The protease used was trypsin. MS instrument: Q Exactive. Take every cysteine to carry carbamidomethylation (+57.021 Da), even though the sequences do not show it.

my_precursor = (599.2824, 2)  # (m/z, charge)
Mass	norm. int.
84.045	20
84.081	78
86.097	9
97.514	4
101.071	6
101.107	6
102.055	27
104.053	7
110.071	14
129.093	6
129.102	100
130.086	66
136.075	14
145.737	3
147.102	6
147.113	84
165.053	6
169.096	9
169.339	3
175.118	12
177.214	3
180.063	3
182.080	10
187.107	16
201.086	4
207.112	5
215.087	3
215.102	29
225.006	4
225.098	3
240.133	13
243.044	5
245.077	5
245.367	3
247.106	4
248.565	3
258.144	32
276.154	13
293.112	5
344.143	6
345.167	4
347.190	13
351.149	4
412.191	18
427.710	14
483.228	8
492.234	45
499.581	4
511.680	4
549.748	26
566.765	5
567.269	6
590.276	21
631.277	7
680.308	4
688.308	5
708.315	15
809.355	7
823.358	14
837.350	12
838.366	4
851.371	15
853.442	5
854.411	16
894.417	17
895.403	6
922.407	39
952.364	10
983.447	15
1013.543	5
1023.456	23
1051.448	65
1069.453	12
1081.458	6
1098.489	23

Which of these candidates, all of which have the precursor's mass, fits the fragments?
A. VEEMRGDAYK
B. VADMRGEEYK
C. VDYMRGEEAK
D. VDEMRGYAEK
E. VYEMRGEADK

D. Count of matched b and y ions: 4 for A, 4 for B, 9 for C, 17 for D and 4 for E.

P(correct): 99%
Fragment assignments:
- immonium E-H2O, 84.045
- immonium K-NH3, 84.081
- immonium K, 101.107
- immonium E, 102.055
- immonium M, 104.053
- y1-H2O, 129.102
- y1-NH3, 130.086
- immonium Y, 136.075
- y1, 147.113
- a2, 187.107
- int(AE), 201.086
- b2, 215.102
- int(DE), 245.077
- y2-H2O, 258.144
- y2, 276.154
- b3, 344.143
- int(MRG), 345.167
- y3, 347.190
- y7^2, 427.710
- y8-H2O^2, 483.228
- y8^2, 492.234
- y9^2, 549.748
- y5, 567.269
- prec-H2O^2, 590.276
- b5, 631.277
- b6, 688.308
- b7, 851.371
- y7, 854.411
- a8, 894.417
- b8, 922.407
- y8, 983.447
- a9, 1023.456
- b9, 1051.448
- y9-NH3, 1081.458
- y9, 1098.489